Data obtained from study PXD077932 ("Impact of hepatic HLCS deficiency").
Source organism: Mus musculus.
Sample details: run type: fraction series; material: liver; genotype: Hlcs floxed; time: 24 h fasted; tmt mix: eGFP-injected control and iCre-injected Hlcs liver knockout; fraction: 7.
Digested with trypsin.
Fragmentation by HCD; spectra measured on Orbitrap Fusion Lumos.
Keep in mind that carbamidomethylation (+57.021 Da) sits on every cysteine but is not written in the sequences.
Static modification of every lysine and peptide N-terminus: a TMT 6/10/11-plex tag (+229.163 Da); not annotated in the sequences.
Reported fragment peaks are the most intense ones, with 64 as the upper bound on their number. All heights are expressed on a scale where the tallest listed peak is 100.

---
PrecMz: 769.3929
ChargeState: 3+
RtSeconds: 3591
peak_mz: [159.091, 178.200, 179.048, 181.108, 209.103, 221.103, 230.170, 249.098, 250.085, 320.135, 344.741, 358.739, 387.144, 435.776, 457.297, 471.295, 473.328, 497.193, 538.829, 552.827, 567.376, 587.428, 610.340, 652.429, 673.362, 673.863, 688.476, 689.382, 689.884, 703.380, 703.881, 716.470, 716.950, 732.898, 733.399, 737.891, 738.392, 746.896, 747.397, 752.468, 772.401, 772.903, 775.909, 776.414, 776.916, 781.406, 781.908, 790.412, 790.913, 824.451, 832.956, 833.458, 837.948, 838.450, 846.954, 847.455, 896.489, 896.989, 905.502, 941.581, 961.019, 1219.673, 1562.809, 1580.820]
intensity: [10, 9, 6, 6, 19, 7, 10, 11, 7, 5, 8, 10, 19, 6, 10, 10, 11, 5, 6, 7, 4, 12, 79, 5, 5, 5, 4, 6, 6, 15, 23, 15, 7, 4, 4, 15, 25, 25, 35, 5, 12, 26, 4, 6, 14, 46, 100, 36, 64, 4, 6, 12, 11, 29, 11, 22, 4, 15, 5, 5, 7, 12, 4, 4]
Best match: KEPGAYDWSSIVQHAC - 99%
PTMs: only the fixed ones | Molecular formula: C97[13C]8H158N24[15N]2O30S | Theoretical neutral mass: 2305.1567 Da | Error: +0.1 ppm | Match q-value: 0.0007 | From protein: Indolethylamine N-methyltransferase (Inmt, P40936) | Observed mass: 2305.157 Da | Termini: one end was not made by the enzyme
Interpreted peaks:
159.091: immonium W
179.048: y1
181.108: internal-HA-CO
209.103: internal-HA
230.170: intact tag
250.085: y2
358.739: b2^2
387.144: y3
435.776: b4^2
471.295: b5^2
497.193: y4-H2O
552.827: b6^2
587.428: b1
610.340: b7^2
688.476: a2
703.380: b8^2
703.881: b8^2 iso1
716.470: b2
737.891: b9-H2O^2
738.392: b9-H2O^2 iso1
746.896: b9^2
747.397: b9^2 iso1
781.406: b10-H2O^2
790.412: b10^2
790.913: b10^2 iso1
837.948: b11-H2O^2
846.954: b11^2
896.489: b12^2
941.581: b5
1219.673: b7